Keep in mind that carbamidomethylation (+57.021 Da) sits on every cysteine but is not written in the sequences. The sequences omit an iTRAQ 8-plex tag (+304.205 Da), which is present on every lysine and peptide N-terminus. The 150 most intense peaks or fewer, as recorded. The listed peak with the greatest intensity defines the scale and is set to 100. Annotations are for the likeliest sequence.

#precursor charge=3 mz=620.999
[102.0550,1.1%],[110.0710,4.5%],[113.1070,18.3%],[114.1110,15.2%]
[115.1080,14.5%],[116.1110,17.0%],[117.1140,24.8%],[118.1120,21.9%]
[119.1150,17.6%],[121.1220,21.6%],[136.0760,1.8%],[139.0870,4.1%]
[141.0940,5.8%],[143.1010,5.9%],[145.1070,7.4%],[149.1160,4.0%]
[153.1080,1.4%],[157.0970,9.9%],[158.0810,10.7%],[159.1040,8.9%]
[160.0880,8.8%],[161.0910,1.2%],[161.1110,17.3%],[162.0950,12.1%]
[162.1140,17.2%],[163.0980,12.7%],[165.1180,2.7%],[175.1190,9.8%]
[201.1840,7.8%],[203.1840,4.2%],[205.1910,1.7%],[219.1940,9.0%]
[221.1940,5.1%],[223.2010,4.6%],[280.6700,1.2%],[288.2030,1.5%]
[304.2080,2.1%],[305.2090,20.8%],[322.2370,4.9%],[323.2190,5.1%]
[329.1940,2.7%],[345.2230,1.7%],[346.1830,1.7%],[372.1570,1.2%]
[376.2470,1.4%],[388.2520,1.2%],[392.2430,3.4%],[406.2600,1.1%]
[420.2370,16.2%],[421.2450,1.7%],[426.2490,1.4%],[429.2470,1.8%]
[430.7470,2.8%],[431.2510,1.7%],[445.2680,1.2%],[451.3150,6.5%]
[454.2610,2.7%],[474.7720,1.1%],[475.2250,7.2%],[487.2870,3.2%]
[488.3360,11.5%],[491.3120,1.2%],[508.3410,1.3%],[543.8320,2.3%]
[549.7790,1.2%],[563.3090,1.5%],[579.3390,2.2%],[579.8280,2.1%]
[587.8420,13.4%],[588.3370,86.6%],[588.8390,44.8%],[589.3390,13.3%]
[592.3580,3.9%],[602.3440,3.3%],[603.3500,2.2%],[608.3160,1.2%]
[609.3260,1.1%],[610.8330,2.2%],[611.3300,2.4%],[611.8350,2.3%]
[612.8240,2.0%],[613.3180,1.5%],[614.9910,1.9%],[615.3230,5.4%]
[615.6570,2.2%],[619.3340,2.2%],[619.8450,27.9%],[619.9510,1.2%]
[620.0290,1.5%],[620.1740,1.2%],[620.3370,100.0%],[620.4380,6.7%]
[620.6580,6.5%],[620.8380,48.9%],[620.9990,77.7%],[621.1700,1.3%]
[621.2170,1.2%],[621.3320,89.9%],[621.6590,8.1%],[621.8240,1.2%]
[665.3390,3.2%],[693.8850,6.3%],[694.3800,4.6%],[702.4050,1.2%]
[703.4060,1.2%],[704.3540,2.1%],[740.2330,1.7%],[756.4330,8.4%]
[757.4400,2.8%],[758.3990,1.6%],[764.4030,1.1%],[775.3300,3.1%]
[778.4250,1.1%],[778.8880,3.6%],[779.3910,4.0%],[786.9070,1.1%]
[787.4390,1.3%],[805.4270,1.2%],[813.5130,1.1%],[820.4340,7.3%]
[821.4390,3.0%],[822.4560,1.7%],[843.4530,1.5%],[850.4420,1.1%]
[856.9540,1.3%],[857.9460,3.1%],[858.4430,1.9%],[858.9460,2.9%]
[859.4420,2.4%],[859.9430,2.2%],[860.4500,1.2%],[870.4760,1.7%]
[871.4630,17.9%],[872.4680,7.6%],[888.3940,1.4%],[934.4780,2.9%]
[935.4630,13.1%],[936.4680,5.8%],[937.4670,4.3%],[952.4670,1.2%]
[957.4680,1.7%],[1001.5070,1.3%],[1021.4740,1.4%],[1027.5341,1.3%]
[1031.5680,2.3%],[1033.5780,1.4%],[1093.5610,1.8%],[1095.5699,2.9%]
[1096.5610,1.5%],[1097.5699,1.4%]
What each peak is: {"175.12": "y_1", "346.18": "y_3", "475.23": "y_4", "775.33": "y_7", "1001.51": "y_9", "430.75": "b_5(2+)", "487.29": "b_6(2+)", "543.83": "b_7(2+)", "693.89": "b_10(2+)", "758.40": "b_11(2+)", "843.45": "b_5-NH3", "614.99": "precursor-H2O(3+)", "615.32": "precursor-NH3(3+)", "621.00": "precursor(3+)", "102.06": "imm(E)", "113.11": "reporter", "114.11": "reporter", "115.11": "reporter", "116.11": "reporter", "117.11": "reporter", "118.11": "reporter", "119.12": "reporter", "121.12": "reporter", "431.25": "b_5(2+)+i", "615.66": "precursor-NH3(3+)+i", "621.33": "precursor(3+)+i"}
Possible identities:
1. NGRVEIIANDQ[Deamidated]GNR (prob. 40%)
2. another sequence or form (prob. 60%)
Neutral mass: 1859.975 Da

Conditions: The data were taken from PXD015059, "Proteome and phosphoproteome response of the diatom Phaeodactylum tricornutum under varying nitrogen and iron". Origin (species): Phaeodactylum tricornutum. Sample details: material: cells. Proteins were cut into peptides with trypsin. Which instrument? LTQ Orbitrap Velos.